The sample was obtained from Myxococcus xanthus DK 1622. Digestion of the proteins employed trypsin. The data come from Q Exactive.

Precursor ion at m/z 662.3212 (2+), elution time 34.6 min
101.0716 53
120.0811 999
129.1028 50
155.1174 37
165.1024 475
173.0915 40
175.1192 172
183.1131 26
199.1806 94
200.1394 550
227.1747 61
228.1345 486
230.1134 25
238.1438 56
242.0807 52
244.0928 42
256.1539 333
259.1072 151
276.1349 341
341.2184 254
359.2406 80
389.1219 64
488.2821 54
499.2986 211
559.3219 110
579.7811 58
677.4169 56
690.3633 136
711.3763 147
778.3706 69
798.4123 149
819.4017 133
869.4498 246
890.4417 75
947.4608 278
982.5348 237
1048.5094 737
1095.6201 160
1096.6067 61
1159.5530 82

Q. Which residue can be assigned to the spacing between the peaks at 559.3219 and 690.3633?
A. The separation is 131.0414, consistent with methionine (M) at residue mass 131.0405.

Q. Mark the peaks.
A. y1 +R at 175.1192, y3 +AL at 359.2406, y4 +E at 488.2821, y5 +A at 559.3219, y6 +M at 690.3633, y7 +E at 819.4017, y8 +A at 890.4417, y9 +G at 947.4608, y10 +T at 1048.5094, b2 +FQ at 276.1349, y11-NH3 at 1159.5530, y11-H2O++ at 579.7811, b2-NH3 at 259.1072, int. QT at 230.1134, imm(Q) at 101.0716, imm(F) at 120.0811

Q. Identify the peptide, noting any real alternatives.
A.
1) FQTGAEMAEALR (prob. 99%)

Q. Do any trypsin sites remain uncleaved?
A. None present.

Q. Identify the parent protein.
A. Serine/threonine protein kinase (MXAN_7371, Q1CVU5), residues 311 to 322.